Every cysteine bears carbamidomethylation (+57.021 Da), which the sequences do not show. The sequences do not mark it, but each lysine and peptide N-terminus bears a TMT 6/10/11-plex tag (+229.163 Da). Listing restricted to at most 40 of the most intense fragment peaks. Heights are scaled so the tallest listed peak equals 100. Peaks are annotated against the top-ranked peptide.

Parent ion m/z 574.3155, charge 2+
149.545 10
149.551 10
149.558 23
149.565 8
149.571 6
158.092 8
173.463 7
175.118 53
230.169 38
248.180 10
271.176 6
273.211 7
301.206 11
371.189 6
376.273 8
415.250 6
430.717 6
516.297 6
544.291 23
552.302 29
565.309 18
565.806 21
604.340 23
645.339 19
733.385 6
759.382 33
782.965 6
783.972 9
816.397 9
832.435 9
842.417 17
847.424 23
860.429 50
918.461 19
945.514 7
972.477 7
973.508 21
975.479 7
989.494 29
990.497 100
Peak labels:
175.12: y(1) +R
604.34: y(5)
733.39: y(6) +E
847.42: y(7) +N
301.21: b(1) +A
415.25: b(2) +N
544.29: b(3) +E
645.34: b(4) +T
759.38: b(5) +N
860.43: b(6) +T
973.51: b(7) +I
158.09: y(1)-NH3
271.18: y(2)-NH3
842.42: b(6)-H2O
273.21: a(1)
516.30: a(3)
832.44: a(6)
945.51: a(7)
565.31: precursor-H2O++
565.81: precursor-NH3++
230.17: whole tag
Candidate sequences:
#1 ANETNTIR: 99%
Mods: only the fixed ones | Molecular formula: C44[13C]4H83N14[15N]O17 | Error: -2.7 ppm | Share of listed intensity explained: 57% | Source protein: RNA polymerase II holoenzyme cyclin-like subunit (CTHT_0054800, G0SBU3) | Protein positions: 352-359 | Species: Chaetomium thermophilum | Neutral mass: 1146.616 Da | Stretches of unproven order: none

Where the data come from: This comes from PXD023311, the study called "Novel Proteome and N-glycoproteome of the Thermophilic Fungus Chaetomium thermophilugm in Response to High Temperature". Species sampled: Thermochaetoides thermophila. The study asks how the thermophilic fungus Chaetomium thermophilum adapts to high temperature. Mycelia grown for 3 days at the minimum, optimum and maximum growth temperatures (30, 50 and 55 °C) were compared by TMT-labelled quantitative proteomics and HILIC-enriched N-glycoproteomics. Mycelium ground in liquid nitrogen, phenol extraction, trypsin digestion, TMT-10plex labelling, high-pH reversed-phase fractionation; HILIC glycopeptide enrichment with PNGase F deglycosylation; nanoLC-MS/MS data-dependent acquisition on Orbitrap. The sample: strain: CGMCC 3.17990; material: mycelium; medium: CCM medium; time: 3 days growth; temperature: 30, 50 and 55 °C mixed in one TMT set; fraction: 8. Protease for the digest: trypsin. Instrument and fragmentation method: Q Exactive Plus, HCD.